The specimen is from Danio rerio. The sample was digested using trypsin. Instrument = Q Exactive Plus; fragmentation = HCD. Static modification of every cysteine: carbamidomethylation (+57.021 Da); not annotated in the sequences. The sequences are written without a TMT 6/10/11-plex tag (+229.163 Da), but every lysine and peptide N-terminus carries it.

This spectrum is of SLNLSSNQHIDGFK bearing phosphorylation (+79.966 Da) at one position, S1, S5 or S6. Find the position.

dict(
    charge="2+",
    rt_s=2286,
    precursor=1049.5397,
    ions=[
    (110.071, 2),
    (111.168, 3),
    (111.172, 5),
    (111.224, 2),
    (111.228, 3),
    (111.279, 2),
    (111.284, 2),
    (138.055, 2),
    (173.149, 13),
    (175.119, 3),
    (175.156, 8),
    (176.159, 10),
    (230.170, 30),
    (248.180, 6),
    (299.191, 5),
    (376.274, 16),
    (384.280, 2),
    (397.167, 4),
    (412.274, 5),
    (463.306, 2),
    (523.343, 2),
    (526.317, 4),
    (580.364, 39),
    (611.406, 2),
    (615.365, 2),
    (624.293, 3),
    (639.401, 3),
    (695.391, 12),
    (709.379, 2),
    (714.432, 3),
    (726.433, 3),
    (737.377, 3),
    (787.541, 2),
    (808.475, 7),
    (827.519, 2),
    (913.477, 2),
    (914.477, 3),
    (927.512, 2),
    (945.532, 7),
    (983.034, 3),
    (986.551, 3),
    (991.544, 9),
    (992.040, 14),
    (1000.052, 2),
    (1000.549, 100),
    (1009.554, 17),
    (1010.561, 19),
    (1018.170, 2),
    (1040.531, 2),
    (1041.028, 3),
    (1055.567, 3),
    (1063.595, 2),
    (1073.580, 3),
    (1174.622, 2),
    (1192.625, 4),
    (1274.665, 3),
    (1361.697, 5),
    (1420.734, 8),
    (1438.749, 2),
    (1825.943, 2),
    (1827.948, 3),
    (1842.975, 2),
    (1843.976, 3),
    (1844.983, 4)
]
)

The modification must be on S1, not on S5, to fit b1 at 397.167, b3 at 624.293 and y10 at 1361.697. Localization to S1 is in line with b1 at 397.167, y9 at 1274.665 and y10 at 1361.697; localization to S6 is not. The peptide is S[+79.9663]LNLSSNQHIDGFK; the site is S1.

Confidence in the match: secure, 99%
Marked peaks:
376.274: y1
523.343: y2
580.364: y3
695.391: y4
808.475: y5
945.532: y6
1274.665: y9
1361.697: y10
397.167: b1
624.293: b3
737.377: b4
412.274: b2-H3PO4
526.317: b3-H3PO4
639.401: b4-H3PO4
726.433: b5-H3PO4
927.512: b7-H3PO4
1055.567: b8-H3PO4
1192.625: b9-H3PO4
1420.734: b11-H3PO4
709.379: a4
1000.549: p-H3PO4(2+)
1040.531: p-H2O(2+)
1041.028: p-NH3(2+)
110.071: imm H
230.170: intact tag